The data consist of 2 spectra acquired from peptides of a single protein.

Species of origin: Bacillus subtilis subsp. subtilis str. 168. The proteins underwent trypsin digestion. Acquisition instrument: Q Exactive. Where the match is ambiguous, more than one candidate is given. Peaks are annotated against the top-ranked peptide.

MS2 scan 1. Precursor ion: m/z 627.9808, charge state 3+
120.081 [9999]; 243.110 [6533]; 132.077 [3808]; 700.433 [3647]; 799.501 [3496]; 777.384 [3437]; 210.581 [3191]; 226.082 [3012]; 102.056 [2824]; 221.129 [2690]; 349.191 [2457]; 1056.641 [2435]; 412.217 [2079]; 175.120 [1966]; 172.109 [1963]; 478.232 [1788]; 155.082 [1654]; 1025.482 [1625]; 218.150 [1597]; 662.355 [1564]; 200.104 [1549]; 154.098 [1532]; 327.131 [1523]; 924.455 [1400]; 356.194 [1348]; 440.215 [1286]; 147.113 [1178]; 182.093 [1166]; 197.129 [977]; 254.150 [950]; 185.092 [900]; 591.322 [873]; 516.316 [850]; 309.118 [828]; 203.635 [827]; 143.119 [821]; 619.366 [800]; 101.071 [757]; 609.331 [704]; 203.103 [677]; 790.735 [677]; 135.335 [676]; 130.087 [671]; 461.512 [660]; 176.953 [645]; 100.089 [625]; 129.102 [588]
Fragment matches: 147.11: y1 | 218.15: y2 | 349.19: y3 | 478.23: y4 | 591.32: y5 | 662.36: y6 | 777.38: y7 | 924.46: y8 | 243.11: b2 | 356.19: b3 | 129.10: y1-H2O | 130.09: y1-NH3 | 226.08: b2-NH3 | 609.33: b6-H2O | 101.07: immonium Q | 102.06: immonium E | 120.08: immonium F
Leading candidate: NQIGTLTETFDAIEMAK
Assignment confidence: 99%

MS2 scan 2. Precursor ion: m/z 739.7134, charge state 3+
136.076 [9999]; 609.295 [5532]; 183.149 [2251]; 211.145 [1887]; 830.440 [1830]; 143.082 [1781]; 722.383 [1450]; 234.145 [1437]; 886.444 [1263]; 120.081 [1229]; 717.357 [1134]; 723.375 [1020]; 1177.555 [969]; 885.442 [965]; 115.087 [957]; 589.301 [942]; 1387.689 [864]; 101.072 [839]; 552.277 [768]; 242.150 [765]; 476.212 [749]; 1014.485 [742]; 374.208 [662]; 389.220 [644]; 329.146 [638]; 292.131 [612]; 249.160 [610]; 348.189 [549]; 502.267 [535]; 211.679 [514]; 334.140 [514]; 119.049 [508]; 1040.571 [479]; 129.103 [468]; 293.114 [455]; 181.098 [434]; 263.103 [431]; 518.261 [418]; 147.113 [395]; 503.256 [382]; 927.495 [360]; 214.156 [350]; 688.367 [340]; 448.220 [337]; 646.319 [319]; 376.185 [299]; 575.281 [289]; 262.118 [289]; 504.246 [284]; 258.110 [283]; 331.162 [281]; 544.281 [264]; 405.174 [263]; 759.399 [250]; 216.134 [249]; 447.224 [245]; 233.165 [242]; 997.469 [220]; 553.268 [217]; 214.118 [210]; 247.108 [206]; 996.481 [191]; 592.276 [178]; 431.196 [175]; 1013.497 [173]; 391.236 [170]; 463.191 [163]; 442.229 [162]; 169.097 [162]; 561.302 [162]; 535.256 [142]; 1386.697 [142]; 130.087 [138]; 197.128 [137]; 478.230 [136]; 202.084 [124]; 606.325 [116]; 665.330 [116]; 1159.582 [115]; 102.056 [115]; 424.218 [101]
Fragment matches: 147.11: y1 | 234.15: y2 | 348.19: y3 | 552.28: y5 | 609.30: y6 | 722.38: y7 | 885.44: y8 | 1014.49: y9 | 1177.56: y10 | 1387.69: y12 | 143.08: b2 | 214.12: b3 | 329.15: b4 | 476.21: b5 | 589.30: b6 | 717.36: b7 | 830.44: b8 | 927.50: b9 | 1040.57: b10 | 129.10: y1-H2O | 130.09: y1-NH3 | 216.13: y2-H2O | 331.16: y3-NH3 | 478.23: y4-NH3 | 535.26: y5-NH3 | 592.28: y6-NH3 | 996.48: y9-H2O | 997.47: y9-NH3 | 115.09: a2 | 448.22: a5 | 561.30: a6 | 183.15: int(IP-CO) | 211.15: int(IP) | 214.16: int(LQ-CO) | 242.15: int(LQ) | 258.11: int(AAD) | 262.12: int(FN) | 263.10: int(DF) | 293.11: int(YQ[Deamidated]) | 334.14: int(ADF) | 374.21: int(PLY) | 376.19: int(DFL) | 389.22: int(FLQ) | 405.17: int(AADF) | 447.22: int(ADFL) | 504.25: int(DFLQ) | 101.07: immonium Q | 120.08: immonium F | 136.08: immonium Y
Leading candidate: AAADFLQIPLYQ[Deamidated]YLGGFNSK
Assignment confidence: 95%

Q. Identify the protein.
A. Enolase (eno, P37869).

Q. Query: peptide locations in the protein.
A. AAADFLQIPLYQYLGGFNSK (121-140), NQIGTLTETFDAIEMAK (341-357).

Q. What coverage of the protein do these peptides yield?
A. 37/430 residues (9%).